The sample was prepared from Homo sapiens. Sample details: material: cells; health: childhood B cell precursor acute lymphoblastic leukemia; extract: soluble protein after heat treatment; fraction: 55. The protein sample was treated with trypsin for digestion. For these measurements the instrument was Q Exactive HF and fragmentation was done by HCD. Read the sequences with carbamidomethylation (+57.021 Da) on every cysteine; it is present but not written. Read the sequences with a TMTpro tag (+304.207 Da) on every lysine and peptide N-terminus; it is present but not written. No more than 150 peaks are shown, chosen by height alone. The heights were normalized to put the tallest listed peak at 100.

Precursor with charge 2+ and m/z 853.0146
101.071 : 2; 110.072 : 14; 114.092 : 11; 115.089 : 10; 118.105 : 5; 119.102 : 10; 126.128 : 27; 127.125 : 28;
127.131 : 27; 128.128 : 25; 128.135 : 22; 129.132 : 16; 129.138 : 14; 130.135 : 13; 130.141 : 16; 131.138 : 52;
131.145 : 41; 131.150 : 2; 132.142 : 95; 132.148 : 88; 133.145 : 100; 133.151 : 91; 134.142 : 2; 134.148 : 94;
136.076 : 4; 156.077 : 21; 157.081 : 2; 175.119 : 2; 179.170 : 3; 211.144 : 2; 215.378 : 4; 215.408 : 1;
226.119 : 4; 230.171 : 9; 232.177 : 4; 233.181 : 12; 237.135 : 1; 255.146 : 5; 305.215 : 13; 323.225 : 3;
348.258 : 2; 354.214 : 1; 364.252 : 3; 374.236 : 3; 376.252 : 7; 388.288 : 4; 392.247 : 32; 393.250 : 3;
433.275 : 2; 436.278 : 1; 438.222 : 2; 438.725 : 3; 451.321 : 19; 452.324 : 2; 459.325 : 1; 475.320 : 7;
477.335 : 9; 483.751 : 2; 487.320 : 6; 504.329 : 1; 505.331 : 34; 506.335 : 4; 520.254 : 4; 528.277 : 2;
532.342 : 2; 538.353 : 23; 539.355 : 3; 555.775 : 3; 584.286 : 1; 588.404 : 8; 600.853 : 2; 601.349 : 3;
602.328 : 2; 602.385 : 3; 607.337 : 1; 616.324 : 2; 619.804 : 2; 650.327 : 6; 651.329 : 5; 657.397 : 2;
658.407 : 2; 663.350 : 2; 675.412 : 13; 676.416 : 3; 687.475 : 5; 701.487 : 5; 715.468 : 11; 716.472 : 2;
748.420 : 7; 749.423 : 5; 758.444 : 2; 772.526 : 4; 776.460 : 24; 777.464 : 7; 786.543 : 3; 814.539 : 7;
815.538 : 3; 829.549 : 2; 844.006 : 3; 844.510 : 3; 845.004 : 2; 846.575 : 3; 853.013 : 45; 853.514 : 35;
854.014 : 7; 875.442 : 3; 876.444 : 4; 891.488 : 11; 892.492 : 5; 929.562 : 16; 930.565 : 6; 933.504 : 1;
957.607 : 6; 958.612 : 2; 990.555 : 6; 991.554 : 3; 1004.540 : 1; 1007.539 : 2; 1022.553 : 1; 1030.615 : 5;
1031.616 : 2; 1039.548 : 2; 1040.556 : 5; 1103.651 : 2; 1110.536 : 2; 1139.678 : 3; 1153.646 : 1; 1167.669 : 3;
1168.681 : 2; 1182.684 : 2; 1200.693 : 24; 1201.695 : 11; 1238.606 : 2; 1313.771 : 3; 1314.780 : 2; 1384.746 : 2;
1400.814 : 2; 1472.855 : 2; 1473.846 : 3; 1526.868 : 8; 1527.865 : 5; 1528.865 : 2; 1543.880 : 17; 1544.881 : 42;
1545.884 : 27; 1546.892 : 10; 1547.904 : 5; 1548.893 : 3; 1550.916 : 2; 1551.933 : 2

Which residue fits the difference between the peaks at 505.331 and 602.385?
The difference is 97.054, which corresponds to proline (P), residue mass 97.053.

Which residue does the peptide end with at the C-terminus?
Lysine [K].

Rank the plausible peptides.
SLPLVDTHSK
Posterior probability: 0.99

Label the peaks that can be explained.
451.32: y1, 538.35: y2, 675.41: y3, 776.46: y4, 891.49: y5, 990.56: y6, 1200.69: y8, 600.85: y8 2+, 1313.77: y9, 657.40: y9 2+, 392.25: b1, 505.33: b2, 602.39: b3, 715.47: b4, 814.54: b5, 929.56: b6, 1030.62: b7, 1167.67: b8, 758.44: y4-H2O, 1182.68: y8-H2O, 487.32: b2-H2O, 364.25: a1, 477.34: a2, 687.48: a4, 786.54: a5, 1139.68: a8, 844.01: p-H2O 2+, 853.01: p 2+, 211.14: LP internal, 663.35: PLVDTH internal, 110.07: imm. H, 305.22: tag ion, 126.13: reporter, 127.13: reporter, 127.13: reporter, 128.13: reporter, 128.14: reporter, 129.13: reporter, 129.14: reporter, 130.14: reporter, 130.14: reporter, 131.14: reporter, 131.15: reporter, 131.15: reporter, 132.14: reporter, 132.15: reporter, 133.15: reporter, 133.15: reporter, 134.14: reporter, 134.15: reporter, 393.25: b1 iso1, 452.32: y1 iso1, 506.34: b2 iso1, 539.36: y2 iso1, 676.42: y3 iso1, 716.47: b4 iso1, 777.46: y4 iso1, 815.54: b5 iso1, 844.51: p-H2O 2+ iso1, 853.51: p 2+ iso1, 854.01: p 2+ iso2, 892.49: y5 iso1, 930.57: b6 iso1, 991.55: y6 iso1, 1031.62: b7 iso1, 1168.68: b8 iso1, 1201.70: y8 iso1, 1314.78: y9 iso1

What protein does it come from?
Vimentin (VIM, P08670), residues 430 to 439.

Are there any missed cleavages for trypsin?
None present.